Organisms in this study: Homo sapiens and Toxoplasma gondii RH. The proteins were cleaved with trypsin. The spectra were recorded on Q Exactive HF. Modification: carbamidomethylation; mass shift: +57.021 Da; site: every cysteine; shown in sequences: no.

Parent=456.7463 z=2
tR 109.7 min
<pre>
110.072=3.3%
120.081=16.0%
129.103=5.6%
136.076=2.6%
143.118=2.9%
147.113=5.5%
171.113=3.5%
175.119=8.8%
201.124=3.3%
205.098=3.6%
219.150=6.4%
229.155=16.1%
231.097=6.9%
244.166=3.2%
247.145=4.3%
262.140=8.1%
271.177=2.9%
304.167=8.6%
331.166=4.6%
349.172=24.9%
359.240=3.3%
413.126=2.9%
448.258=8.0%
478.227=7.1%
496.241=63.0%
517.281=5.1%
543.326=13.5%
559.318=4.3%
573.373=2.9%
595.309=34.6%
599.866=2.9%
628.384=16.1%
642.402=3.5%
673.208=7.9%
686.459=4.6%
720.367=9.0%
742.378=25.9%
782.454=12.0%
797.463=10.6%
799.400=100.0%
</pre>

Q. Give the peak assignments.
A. y1 (147.113); y2 (262.140); y3 (349.172); y4 (496.241); y5 (595.309); y6 (742.378); y7 (799.400); b2 (171.113); y1-H2O (129.103); y3-H2O (331.166); y4-H2O (478.227); a2 (143.118); int. GF (205.098); int. FV-CO (219.150); int. FV (247.145); int. GFV (304.167); immonium F (120.081)

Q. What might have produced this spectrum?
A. LGFVFSDK (prob. 99%)

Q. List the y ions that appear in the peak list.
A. y1, y2, y3, y4, y5, y6 and y7.

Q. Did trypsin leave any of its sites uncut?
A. No missed cleavages.

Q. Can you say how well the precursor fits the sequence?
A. theoretical_mz=456.7449; error=+3.0 ppm.

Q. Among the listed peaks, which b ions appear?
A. b2.